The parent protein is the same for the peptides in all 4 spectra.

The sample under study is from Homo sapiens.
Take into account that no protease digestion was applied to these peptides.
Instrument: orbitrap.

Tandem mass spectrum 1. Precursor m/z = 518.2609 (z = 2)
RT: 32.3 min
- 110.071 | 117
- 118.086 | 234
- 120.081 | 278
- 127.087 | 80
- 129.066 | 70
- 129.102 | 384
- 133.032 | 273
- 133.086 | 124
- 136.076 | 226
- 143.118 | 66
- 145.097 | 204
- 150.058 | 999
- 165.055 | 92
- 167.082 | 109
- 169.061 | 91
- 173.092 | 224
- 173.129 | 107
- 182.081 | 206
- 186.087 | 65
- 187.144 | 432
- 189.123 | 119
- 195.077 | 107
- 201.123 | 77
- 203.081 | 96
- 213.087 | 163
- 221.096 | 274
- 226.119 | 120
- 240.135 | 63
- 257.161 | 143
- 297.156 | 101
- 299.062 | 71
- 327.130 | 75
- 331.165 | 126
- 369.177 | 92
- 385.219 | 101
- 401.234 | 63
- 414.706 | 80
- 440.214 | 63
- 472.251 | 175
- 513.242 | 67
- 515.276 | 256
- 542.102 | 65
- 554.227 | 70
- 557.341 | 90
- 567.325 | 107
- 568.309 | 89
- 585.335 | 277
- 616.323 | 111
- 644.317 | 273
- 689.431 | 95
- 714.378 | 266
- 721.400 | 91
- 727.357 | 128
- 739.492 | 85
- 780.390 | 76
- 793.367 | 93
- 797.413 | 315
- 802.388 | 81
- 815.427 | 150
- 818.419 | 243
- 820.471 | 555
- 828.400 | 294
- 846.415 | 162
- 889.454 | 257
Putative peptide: KQQSLETAM
Posterior probability: 99%
Alternatives: -
Marked peaks: 150.058 y1; 221.096 y2; 240.135 b2-NH3; 257.161 b2; 385.219 b3; 472.251 b4; 557.341 a5; 567.325 b5-H2O; 568.309 b5-NH3; 585.335 b5; 714.378 b6; 797.413 b7-H2O; 815.427 b7

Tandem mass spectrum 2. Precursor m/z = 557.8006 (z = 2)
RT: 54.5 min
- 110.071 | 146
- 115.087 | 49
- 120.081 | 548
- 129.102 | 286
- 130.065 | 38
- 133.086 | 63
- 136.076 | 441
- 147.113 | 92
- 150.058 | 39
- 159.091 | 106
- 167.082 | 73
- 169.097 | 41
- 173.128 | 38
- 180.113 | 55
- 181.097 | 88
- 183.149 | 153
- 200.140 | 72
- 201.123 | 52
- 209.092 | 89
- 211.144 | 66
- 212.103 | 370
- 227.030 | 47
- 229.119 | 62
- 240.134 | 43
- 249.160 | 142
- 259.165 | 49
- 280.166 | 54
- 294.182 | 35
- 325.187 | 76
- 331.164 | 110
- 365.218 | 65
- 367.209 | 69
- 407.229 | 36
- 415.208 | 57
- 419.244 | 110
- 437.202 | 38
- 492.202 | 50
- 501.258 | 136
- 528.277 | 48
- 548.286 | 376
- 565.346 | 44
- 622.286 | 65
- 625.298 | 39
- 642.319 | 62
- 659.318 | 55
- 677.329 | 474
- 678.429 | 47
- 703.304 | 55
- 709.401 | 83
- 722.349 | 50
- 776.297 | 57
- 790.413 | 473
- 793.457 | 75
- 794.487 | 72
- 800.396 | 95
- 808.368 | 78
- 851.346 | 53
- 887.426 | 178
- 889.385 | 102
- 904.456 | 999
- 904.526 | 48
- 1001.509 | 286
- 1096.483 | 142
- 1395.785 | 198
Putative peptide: LPNIEERIM
Posterior probability: 99%
Alternatives: -
Marked peaks: 150.058 y1; 183.149 a2; 211.144 b2; 212.103 int. PN; 325.187 b3; 419.244 y3; 501.258 y8++; 528.277 int. IEER; 548.286 y4; 659.318 y5-H2O; 677.329 y5; 790.413 y6; 887.426 y7-NH3; 904.456 y7; 1001.509 y8

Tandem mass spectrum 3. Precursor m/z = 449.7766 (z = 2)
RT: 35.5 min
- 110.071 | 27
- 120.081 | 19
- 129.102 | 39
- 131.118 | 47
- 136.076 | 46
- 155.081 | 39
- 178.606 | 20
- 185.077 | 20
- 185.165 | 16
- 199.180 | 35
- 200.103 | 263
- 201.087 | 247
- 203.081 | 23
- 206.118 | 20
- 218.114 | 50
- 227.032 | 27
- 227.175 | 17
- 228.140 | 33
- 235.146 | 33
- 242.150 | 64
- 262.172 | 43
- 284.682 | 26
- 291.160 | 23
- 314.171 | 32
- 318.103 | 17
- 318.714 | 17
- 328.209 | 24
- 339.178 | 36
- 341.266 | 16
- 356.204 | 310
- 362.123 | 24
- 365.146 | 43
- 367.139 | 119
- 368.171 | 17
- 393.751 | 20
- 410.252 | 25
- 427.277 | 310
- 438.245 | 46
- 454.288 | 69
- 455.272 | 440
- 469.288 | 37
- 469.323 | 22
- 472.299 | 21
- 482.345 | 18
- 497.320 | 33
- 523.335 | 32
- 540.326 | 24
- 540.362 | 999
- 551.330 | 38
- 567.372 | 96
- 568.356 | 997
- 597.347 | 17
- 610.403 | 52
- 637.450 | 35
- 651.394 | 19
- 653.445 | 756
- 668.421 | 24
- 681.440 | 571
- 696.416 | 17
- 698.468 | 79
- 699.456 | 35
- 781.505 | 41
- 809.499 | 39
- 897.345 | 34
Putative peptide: AQRVILQA
Posterior probability: 98%
Alternatives: -
Marked peaks: 199.180 int. IL-CO; 200.103 b2; 201.087 y2-NH3; 218.114 y2; 227.175 int. IL; 228.140 b4++; 242.150 int. LQ; 284.682 b5++; 314.171 y3-NH3; 328.209 a3; 339.178 b3-NH3; 356.204 b3; 427.277 a4; 438.245 b4-NH3; 455.272 b4; 482.345 int. RVIL; 497.320 int. QRVI; 540.362 a5; 551.330 b5-NH3; 568.356 b5; 653.445 a6; 681.440 b6; 699.456 y6; 781.505 a7; 809.499 b7

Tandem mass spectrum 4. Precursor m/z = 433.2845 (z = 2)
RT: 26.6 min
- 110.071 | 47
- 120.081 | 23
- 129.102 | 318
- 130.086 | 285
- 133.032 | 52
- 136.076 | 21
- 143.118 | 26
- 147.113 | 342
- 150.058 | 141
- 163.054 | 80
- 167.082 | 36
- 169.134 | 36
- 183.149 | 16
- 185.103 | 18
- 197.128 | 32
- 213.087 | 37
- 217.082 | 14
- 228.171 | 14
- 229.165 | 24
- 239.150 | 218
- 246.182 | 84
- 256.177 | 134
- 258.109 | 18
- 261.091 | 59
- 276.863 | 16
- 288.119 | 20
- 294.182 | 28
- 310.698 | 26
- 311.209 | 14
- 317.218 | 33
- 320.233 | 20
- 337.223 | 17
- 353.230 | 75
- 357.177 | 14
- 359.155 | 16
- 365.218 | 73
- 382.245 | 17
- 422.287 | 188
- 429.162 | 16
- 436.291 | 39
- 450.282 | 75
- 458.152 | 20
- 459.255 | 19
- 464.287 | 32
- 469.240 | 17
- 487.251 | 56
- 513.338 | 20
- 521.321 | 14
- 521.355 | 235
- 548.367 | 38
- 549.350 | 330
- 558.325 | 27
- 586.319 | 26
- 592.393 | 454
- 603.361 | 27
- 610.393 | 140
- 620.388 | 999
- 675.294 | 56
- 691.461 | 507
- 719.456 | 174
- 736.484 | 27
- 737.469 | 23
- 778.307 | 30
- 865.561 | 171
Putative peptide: VRPPVAVK
Posterior probability: 99%
Alternatives: -
Marked peaks: 129.102 y1-H2O; 130.086 y1-NH3; 147.113 y1; 169.134 int. PV-CO; 197.128 int. PV; 228.171 y2-H2O; 239.150 b2-NH3; 246.182 y2; 256.177 b2; 294.182 int. PPV; 310.698 b6++; 317.218 y3; 353.230 b3; 365.218 int. PPVA; 422.287 a4; 450.282 b4; 464.287 int. PPVAV; 513.338 y5; 521.355 a5; 549.350 b5; 592.393 a6; 603.361 b6-NH3; 610.393 y6; 620.388 b6; 691.461 a7; 719.456 b7; 865.561 p

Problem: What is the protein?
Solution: Collagen alpha-3(VI) chain (COL6A3, P12111).